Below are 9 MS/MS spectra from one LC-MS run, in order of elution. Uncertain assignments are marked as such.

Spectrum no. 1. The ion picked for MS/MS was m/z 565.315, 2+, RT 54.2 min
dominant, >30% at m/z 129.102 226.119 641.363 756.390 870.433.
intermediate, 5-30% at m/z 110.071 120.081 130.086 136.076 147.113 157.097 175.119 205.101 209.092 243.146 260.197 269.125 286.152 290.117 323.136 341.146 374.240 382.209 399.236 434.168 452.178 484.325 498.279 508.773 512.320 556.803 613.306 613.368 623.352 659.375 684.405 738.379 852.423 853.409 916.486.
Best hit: ERLLEN(deam)NKI (confidence 99%)
Modifications: deamidation on N6
Elemental formula: C48H84N14O17
Share of listed intensity explained: 50%
Bond coverage: 6 of 8
From protein: Putative UDP-3-O-[3-hydroxymyristoyl] glucosamine N-acyltransferase (lpxD2, D5RFG9)
Position in protein: 309-317
Precursor neutral mass: 1128.615 Da
Annotation: int(NK) 243.146; y2 260.197; b2-NH3 269.125; b2 286.152; y3 374.240; b3-NH3 382.209; b3 399.236; a4 484.325; b4 512.320; prec-NH3^2+ 556.803; a5 613.368; b5-H2O 623.352; b5 641.363; b6-H2O 738.379; b6 756.390; b7-H2O 852.423; b7-NH3 853.409; b7 870.433

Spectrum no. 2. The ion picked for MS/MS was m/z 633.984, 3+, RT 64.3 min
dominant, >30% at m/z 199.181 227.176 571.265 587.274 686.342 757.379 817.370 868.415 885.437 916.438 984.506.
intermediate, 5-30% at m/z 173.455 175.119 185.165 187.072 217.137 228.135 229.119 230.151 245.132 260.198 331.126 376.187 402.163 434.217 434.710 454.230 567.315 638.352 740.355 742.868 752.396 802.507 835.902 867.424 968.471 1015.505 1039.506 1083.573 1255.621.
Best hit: TKGEAGTGDVVQAVSH(cam)MR (confidence 70%)
Precursor neutral mass: 1898.930 Da
Annotation: y1 175.119; int(GE) 187.072; int(VQ) 228.135; b2 230.151; int(GTGD) 331.126; y7-H2O^2+ 434.217; y7-NH3^2+ 434.710; y4 587.274; y5 686.342; y6-NH3 740.355; y14^2+ 742.868; y6 757.379; b9 817.370; y16^2+ 835.902; y7-H2O 867.424; y7-NH3 868.415; y7 885.437; b10 916.438; y8 984.506; b11 1015.505; y9 1083.573; y11 1255.621

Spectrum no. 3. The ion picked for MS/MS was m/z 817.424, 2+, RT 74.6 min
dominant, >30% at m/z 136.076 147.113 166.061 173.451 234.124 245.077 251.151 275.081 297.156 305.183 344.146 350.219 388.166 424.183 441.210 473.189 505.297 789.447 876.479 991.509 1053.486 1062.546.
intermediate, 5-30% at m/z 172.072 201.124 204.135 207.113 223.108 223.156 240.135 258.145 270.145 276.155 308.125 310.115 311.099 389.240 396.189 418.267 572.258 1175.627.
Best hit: GNSSLLAN(deam)SGNISITGK (confidence 99%)
Modifications: deamidation on N8
Elemental formula: C67H116N20O27
Share of listed intensity explained: 33%
Bond coverage: 11 of 16
From protein: Autotransporter beta-domain protein (HMPREF0397_1283, D5RDJ8)
Position in protein: 1227-1243
Precursor neutral mass: 1632.833 Da
Annotation: y1 147.113; b2 172.072; y2 204.135; y3 305.183; y4 418.267; b5-H2O 441.210; y5 505.297; y8 789.447; y9 876.479; y10 991.509; y11 1062.546; y12 1175.627

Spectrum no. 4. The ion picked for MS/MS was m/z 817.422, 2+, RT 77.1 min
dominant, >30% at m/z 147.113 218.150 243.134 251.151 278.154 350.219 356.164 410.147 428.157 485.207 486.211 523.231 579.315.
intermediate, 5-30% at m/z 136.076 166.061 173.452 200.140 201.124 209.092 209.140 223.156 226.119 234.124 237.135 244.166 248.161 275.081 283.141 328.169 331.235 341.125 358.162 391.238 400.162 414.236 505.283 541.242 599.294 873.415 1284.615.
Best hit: IHVYSN(deam)DVTVMNIK (confidence 35%); else IHVYSNDVTVMNIK as its M+1 isotope (confidence 5%)
The 1 Da shift has two readings: isotope or deamidation.
Precursor neutral mass: 1632.829 Da
Annotation for the first candidate: imm Y 136.076; y1 147.113; a2 223.156; b2 251.151; b3 350.219; y4 505.283; y11 1284.615

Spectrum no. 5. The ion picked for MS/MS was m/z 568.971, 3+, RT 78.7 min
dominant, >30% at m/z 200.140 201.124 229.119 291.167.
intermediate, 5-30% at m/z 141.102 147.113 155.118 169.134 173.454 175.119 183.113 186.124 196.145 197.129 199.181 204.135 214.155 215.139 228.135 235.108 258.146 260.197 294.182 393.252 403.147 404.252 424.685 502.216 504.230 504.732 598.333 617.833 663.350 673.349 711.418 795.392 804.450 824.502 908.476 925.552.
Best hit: VELEN(deam)GHTILGHISGK (confidence 90%)
Modifications: deamidation on N5
Elemental formula: C74H121N21O25
Share of listed intensity explained: 36%
Bond coverage: 10 of 15
From protein: Translation initiation factor IF-1 (infA, Q8R5W2)
Position in protein: 24-39
Precursor neutral mass: 1703.891 Da
Annotation: y1 147.113; y2-H2O 186.124; a2 201.124; y2 204.135; b2 229.119; int(ISG) 258.146; y3 291.167; y4 404.252; y6 598.333; y12^2+ 617.833; y13-H2O^2+ 673.349; y7 711.418; y8 824.502; y9 925.552

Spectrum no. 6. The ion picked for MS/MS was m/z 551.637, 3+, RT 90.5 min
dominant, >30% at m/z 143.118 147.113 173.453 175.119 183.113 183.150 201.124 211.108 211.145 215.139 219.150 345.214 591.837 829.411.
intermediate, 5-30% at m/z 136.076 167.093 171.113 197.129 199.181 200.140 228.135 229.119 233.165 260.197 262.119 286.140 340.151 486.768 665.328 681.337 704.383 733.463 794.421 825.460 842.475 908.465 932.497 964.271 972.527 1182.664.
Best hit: EVEIPLFH(cam)ELNKK (confidence 35%)
Precursor neutral mass: 1651.889 Da
Annotation: y1 147.113; a2 201.124; b2-H2O 211.108; b2 229.119; b3-H2O 340.151; y7^2+ 486.768; y9^2+ 591.837; b11-NH3^2+ 681.337; y11-NH3^2+ 704.383; int(PLFH(cam)EL) 794.421; y6 825.460; y7 972.527; y9 1182.664

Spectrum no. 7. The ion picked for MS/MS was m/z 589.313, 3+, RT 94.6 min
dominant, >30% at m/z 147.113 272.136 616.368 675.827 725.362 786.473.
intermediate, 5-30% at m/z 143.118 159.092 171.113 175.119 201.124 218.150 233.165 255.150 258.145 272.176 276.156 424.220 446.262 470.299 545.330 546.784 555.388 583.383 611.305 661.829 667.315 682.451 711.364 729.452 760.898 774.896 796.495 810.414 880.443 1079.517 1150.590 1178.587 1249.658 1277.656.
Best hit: RN(deam)AFAFLRDEEVVAK (confidence 90%)
Modifications: deamidation on N2
Elemental formula: C79H124N22O24
Share of listed intensity explained: 51%
Bond coverage: 7 of 14
From protein: Large ribosomal subunit protein bL17 (rplQ, Q8RE45)
Position in protein: 64-78
Precursor neutral mass: 1764.917 Da
Annotation: int(VA-CO) 143.118; y1 147.113; int(VA) 171.113; y2-NH3 201.124; y2 218.150; b2 272.136; y5 545.330; b9^2+ 546.784; b10^2+ 611.305; b11-NH3^2+ 667.315; b11^2+ 675.827; b12^2+ 725.362; b13^2+ 774.896; b14^2+ 810.414

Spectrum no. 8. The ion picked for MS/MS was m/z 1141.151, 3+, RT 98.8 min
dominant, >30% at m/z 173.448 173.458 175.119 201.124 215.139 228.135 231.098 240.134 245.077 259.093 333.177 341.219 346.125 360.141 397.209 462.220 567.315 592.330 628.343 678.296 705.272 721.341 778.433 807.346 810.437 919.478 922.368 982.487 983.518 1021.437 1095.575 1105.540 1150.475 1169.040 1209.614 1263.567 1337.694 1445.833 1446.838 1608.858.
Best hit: FGSEEEKDENEDELTEEFIEVDESEEKGE as its M+1 isotope (confidence 90%)
Modifications: none
Elemental formula: C142H210N32O66
Share of listed intensity explained: 25%
Bond coverage: 8 of 28
From protein: CDP-diacylglycerol--serine O-phosphatidyltransferase (pssA, D5RA33)
Position in protein: 248-276
Precursor neutral mass: 3420.431 Da (M+1 peak)
Annotation: y3 333.177; int(SEE) 346.125; int(TEE) 360.141; y4 462.220; y6 678.296; b12^2+ 705.272; b7 807.346; y9 1021.437; y10 1150.475; y11 1263.567

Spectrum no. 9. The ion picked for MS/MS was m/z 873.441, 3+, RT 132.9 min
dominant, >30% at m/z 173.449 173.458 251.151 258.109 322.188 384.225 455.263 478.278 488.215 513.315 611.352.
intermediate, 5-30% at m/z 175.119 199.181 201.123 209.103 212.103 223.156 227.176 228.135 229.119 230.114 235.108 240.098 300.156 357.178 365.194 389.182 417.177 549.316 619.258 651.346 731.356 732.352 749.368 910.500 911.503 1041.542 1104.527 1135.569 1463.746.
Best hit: NSN(deam)DYSLFITTLLEQNIITDFR (confidence 25%); else NSNDYSLFITTLLEQNIITDFR as its M+1 isotope (confidence 20%); else N(deam)SNDYSLFITTLLEQNIITDFR (confidence 10%)
The 1 Da shift has two readings: isotope or deamidation.
Precursor neutral mass: 2617.301 Da
Annotation for the first candidate: y1 175.119; y2 322.188; y5 651.346; y9 1135.569

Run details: Source species: Fusobacterium nucleatum subsp. nucleatum ATCC 23726. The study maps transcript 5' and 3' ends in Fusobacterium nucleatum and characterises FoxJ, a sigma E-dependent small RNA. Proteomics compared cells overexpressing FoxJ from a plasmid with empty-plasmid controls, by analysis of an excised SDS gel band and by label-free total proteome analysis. Protein cleavage by trypsin. Instrument = Orbitrap Fusion; fragmentation = HCD.